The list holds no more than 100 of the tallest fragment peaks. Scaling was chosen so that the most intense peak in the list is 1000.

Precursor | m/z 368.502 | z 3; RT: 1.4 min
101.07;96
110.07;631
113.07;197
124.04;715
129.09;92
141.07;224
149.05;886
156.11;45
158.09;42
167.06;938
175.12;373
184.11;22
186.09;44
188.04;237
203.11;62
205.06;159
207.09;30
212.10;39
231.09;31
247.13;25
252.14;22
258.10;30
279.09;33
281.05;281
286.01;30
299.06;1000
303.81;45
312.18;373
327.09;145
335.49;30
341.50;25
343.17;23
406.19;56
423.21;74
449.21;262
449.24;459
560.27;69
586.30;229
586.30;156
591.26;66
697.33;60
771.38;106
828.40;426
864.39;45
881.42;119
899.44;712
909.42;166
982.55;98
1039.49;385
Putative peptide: GM[+15.9949]AGGQHHHR - 99%
Calculated mass: 1102.4839 Da
Matched intensity: 38%
Cleavages seen: 7 of 9
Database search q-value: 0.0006
Observed mass: 1102.484 Da
Labelled peaks:
175.12: y(1)
312.18: y(2)
449.24: y(3)
586.30: y(4)
771.38: y(6)
828.40: y(7)
899.44: y(8)
205.06: b(2)
158.09: y(1)-NH3
697.33: y(5)-NH3
406.19: y(7)-NH3²⁺
141.07: b(2)-CH4SO
212.10: b(3)-CH4SO
591.26: b(7)-CH4SO
186.09: internal AGG
110.07: H immonium

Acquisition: Digestion enzyme: trypsin.